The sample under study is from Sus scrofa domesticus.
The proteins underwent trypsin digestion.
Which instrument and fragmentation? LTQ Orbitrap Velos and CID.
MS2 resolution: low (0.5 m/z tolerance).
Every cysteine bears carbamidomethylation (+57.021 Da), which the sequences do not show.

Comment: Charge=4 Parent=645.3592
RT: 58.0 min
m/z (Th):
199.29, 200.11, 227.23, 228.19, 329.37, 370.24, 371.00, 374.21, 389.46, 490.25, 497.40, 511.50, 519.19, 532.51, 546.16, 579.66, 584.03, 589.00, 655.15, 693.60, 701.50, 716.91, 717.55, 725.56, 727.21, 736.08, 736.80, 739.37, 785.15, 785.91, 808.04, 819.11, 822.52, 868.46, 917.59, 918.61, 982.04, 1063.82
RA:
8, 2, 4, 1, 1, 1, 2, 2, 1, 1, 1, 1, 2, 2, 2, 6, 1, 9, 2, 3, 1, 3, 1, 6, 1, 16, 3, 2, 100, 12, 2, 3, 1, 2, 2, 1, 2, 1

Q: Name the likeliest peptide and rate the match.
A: LIFGANEVVWGSNKPVKPPLQER
Match confidence: 99%
Alternative assignments: none close

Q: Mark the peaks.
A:
199.29 → a2
227.23 → b2
532.51 → y9(2+)
546.16 → y14(3+)
655.15 → y17(3+)
725.56 → y13(2+)
736.08 → y20(3+)
739.37 → y6
785.15 → y21(3+)

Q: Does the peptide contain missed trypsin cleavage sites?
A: It has none.

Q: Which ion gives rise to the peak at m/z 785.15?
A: You are looking at y21(3+) at m/z 785.15, which corresponds to the last 21 residues (FGANEVVWGSNKPVKPPLQER), charge 3+.

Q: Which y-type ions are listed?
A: y6, y9, y13, y14, y17, y20 and y21.

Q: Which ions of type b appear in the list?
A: b2.